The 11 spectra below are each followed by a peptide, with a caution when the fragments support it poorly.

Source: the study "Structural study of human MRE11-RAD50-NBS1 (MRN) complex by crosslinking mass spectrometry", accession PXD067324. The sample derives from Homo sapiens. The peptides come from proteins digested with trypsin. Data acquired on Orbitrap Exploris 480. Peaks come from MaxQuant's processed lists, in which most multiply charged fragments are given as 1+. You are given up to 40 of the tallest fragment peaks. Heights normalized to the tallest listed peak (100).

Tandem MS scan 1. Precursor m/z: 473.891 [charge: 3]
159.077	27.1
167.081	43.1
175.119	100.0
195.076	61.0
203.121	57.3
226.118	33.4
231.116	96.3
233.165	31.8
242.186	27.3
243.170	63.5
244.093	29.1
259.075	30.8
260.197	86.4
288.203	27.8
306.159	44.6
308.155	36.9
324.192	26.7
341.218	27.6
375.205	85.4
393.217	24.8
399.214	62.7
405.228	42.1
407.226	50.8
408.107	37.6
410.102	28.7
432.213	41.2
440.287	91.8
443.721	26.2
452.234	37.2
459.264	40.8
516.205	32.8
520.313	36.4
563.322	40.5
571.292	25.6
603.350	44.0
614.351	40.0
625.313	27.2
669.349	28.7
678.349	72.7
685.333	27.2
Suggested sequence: ASQDNPQDGIM(ox)VK with an M+1 precursor 0.80
Observed mass: 1418.651 Da (M+1 peak)
Peak assignments: 159.077: b_2 | 375.205: y_3-H2O | 393.217: y_3 | 443.721: y_8-NH3++ | 452.234: y_8++ | 516.205: b_5 | 563.322: y_5 | 614.351: y_6-CH4SO | 678.349: y_6

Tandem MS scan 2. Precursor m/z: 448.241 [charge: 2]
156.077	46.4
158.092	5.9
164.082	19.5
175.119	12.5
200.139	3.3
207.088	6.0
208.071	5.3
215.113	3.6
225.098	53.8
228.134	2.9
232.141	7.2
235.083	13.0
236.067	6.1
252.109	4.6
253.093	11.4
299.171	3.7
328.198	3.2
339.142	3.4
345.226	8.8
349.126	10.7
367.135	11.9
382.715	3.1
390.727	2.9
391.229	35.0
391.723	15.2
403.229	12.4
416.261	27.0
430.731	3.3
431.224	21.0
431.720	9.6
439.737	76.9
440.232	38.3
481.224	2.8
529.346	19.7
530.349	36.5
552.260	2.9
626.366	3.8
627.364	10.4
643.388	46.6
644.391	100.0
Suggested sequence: N(deam)HNLALGR 0.99
PTMs: deamidation on N1
Theoretical neutral mass: 894.4672 Da
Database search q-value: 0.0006
Observed mass: 894.467 Da
Peak assignments: 158.092: y_1-NH3 | 175.119: y_1 | 215.113: y_2-NH3 | 225.098: a_2 | 232.141: y_2 | 235.083: b_2-H2O | 236.067: b_2-NH3 | 253.093: b_2 | 299.171: int(NLA) | 328.198: y_3-NH3 | 339.142: a_3 | 345.226: y_3 | 349.126: b_3-H2O | 367.135: b_3 | 390.727: y_7++ | 416.261: y_4 | 529.346: y_5 | 626.366: y_6-NH3 | 643.388: y_6

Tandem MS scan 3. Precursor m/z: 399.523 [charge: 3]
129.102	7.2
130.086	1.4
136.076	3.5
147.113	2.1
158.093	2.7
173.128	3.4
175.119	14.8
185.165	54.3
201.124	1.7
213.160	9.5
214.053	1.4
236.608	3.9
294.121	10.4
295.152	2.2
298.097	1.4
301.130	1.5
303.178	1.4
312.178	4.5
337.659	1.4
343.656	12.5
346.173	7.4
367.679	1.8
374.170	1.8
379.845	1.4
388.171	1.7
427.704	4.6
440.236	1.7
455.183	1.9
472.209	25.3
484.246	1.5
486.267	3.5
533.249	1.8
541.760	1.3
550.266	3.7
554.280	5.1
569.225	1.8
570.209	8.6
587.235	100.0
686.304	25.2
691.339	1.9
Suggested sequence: NDLYHNHQR 0.90
PTMs: none
Theoretical neutral mass: 1195.5483 Da
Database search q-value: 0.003
Observed mass: 1195.547 Da
Termini: one end was not made by the enzyme
Peak assignments: 136.076: Y immonium | 158.093: y_1-NH3 | 175.119: y_1 | 303.178: y_2 | 337.659: y_5-NH3++ | 346.173: y_5++ | 427.704: y_6++ | 440.236: y_3 | 484.246: y_7++ | 533.249: y_8-NH3++ | 541.760: y_8++ | 554.280: y_4 | 691.339: y_5

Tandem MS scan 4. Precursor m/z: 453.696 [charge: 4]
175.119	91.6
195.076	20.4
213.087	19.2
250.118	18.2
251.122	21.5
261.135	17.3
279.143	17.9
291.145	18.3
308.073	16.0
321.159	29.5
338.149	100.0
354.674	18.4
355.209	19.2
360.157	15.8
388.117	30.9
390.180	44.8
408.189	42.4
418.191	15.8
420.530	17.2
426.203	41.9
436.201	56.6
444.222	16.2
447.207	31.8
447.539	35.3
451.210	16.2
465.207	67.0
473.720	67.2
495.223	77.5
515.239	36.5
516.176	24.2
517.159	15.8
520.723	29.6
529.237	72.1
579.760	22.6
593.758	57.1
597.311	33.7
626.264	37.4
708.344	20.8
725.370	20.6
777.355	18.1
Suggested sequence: RERDEENQEMSSC(pam)K 0.75
Observed mass: 1810.755 Da
Peak assignments: 279.143: b_4++ | 321.159: y_2 | 390.180: y_3-H2O | 408.189: y_3 | 465.207: b_7++ | 495.223: y_4 | 520.723: b_8-NH3++ | 529.237: b_8++ | 593.758: b_9++ | 626.264: y_5

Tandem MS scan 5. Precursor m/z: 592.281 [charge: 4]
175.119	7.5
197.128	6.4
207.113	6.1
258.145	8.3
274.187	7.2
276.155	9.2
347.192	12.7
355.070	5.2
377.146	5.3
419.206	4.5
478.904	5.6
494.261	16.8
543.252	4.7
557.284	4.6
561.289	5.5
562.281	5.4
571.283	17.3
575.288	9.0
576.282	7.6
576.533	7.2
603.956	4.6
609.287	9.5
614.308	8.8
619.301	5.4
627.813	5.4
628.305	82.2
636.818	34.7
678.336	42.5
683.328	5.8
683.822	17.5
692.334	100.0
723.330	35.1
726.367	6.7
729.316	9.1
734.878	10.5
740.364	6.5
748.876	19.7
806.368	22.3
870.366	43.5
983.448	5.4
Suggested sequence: unassigned
Observed mass: 2365.095 Da

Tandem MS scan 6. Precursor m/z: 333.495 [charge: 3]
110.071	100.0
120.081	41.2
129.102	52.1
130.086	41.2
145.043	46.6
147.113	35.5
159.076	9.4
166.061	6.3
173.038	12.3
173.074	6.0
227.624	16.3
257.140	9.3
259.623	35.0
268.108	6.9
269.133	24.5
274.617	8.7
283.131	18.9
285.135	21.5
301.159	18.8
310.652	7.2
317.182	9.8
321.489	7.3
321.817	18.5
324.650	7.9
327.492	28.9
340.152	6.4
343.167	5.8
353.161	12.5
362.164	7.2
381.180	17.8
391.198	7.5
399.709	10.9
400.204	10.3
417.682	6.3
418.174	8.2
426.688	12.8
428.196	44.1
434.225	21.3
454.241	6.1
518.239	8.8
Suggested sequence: unassigned
Observed mass: 997.463 Da

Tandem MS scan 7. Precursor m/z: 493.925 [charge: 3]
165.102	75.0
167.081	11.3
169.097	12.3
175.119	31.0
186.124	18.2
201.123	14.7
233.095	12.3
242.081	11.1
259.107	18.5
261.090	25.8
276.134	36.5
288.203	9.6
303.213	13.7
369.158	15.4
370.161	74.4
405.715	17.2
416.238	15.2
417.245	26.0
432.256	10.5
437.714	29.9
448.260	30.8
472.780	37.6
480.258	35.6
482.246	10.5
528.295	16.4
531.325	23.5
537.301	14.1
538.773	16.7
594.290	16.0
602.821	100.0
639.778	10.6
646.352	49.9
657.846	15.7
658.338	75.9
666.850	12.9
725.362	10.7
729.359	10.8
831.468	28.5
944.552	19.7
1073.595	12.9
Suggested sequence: FQMELK(cam)DVERK 0.75
Observed mass: 1478.753 Da
Peak assignments: 233.095: int(ME-CO) | 259.107: b_2-NH3 | 261.090: int(ME) | 276.134: b_2 | 303.213: y_2 | 416.238: y_6++ | 432.256: y_3 | 472.780: y_7++ | 528.295: y_8-H2O++ | 531.325: y_4 | 537.301: y_8++ | 602.821: y_9++ | 646.352: y_5 | 657.846: y_10-H2O++ | 666.850: y_10++ | 831.468: y_6 | 944.552: y_7 | 1073.595: y_8

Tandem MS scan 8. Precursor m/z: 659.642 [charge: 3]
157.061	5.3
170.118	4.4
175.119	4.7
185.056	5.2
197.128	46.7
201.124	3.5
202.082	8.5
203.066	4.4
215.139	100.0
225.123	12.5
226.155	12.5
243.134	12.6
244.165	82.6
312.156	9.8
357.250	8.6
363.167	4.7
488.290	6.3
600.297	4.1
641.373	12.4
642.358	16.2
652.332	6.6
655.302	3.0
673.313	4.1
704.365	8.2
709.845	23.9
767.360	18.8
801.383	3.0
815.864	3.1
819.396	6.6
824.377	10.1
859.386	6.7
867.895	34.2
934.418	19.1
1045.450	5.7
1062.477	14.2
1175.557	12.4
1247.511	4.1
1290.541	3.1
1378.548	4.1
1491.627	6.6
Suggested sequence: EISNN(deam)DKLQDDSEMLPK 0.95
PTMs: deamidation on N5
Theoretical neutral mass: 1975.9045 Da
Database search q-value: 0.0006
Observed mass: 1975.904 Da
Peak assignments: 185.056: int(DS-H2O) | 201.124: int(IS) | 202.082: int(SN) | 203.066: int(DS) | 215.139: a_2 | 225.123: b_2-H2O | 226.155: y_2-H2O | 243.134: b_2 | 244.165: y_2 | 312.156: b_3-H2O | 357.250: y_3 | 488.290: y_4 | 652.332: y_11++ | 704.365: y_6 | 709.845: y_12++ | 767.360: y_13++ | 801.383: y_7-H2O | 815.864: y_14-NH3++ | 819.396: y_7 | 824.377: y_14++ | 859.386: y_15-NH3++ | 867.895: y_15++ | 934.418: y_8 | 1045.450: y_9-NH3 | 1062.477: y_9 | 1175.557: y_10

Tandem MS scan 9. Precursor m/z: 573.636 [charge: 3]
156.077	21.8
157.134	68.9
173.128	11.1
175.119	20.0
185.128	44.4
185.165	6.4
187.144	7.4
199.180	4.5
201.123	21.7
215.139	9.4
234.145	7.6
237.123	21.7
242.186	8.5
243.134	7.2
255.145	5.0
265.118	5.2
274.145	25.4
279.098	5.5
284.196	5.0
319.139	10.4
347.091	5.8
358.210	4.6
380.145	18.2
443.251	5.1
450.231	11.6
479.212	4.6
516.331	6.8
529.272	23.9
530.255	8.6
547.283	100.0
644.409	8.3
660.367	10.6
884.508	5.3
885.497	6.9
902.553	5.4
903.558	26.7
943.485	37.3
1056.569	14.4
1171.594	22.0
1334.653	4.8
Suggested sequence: ALVTYDLE(-h2o)TAIPSSTR 0.50; alternatively ALVTYDLET(-h2o)AIPSSTR 0.40
Localization is not certain.
Observed mass: 1717.886 Da
Peak assignments (first sequence): 157.134: a_2 | 173.128: int(VT-CO) | 175.119: y_1 | 185.128: b_2 | 201.123: int(VT) | 237.123: int(TY-CO) | 265.118: int(TY) | 274.145: y_5++ | 279.098: int(YD) | 284.196: b_3 | 380.145: int(TYD) | 450.231: y_4 | 479.212: int(VTYD) | 529.272: y_5-H2O | 530.255: y_5-NH3 | 547.283: y_5 | 660.367: y_6 | 943.485: y_9 | 1056.569: y_10 | 1171.594: y_11 | 1334.653: y_12

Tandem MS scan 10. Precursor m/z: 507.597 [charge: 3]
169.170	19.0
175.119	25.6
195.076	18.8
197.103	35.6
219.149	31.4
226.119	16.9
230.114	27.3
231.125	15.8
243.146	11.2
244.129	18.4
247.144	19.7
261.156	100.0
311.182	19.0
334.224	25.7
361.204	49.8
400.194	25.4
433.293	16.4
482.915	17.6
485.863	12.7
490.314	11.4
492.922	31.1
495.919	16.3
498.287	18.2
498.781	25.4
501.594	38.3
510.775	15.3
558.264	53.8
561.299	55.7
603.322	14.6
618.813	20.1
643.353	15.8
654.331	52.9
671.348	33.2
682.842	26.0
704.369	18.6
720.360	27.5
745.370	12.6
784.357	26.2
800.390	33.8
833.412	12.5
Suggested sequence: GRADTGLETSTR(me)SR 0.80
Observed mass: 1519.769 Da
Peak assignments: 175.119: y_1 | 197.103: b_2-NH3 | 361.204: y_6++ | 400.194: b_4 | 501.594: p-H2O+++ | 510.775: y_9++ | 558.264: b_6 | 561.299: y_10++ | 603.322: y_5-NH3 | 618.813: y_11++ | 643.353: a_7 | 654.331: y_12++ | 671.348: b_7 | 704.369: y_6-NH3 | 800.390: b_8 | 833.412: y_7-NH3

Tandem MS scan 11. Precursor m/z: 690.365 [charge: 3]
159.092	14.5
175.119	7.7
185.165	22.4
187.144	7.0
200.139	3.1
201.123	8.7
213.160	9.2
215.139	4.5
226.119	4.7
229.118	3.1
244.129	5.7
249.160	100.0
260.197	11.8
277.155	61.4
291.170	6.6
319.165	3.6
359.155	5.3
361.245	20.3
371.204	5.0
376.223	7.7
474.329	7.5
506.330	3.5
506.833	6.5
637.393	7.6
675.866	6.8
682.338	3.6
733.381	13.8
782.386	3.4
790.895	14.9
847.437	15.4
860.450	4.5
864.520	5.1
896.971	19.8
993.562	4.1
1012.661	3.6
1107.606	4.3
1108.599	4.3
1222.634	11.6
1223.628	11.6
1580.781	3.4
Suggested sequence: YLVIDN(deam)KDNENLYITIK 0.98
PTMs: deamidation on N6
Theoretical neutral mass: 2068.0728 Da
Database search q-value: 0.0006
Observed mass: 2068.073 Da
Peak assignments: 185.165: int(LV-CO) | 187.144: int(IT-CO) | 201.123: int(ID-CO) | 213.160: int(LV) | 215.139: int(IT) | 229.118: int(ID) | 244.129: int(N(deam)K) | 249.160: a_2 | 260.197: y_2 | 277.155: b_2 | 359.155: int(DN(deam)K) | 361.245: y_3 | 376.223: b_3 | 474.329: y_4 | 637.393: y_5 | 675.866: y_11++ | 733.381: y_12++ | 782.386: y_13-NH3++ | 790.895: y_13++ | 847.437: y_14++ | 864.520: y_7 | 896.971: y_15++ | 993.562: y_8 | 1107.606: y_9 | 1222.634: y_10 | 1223.628: y_10 13C | 1580.781: y_13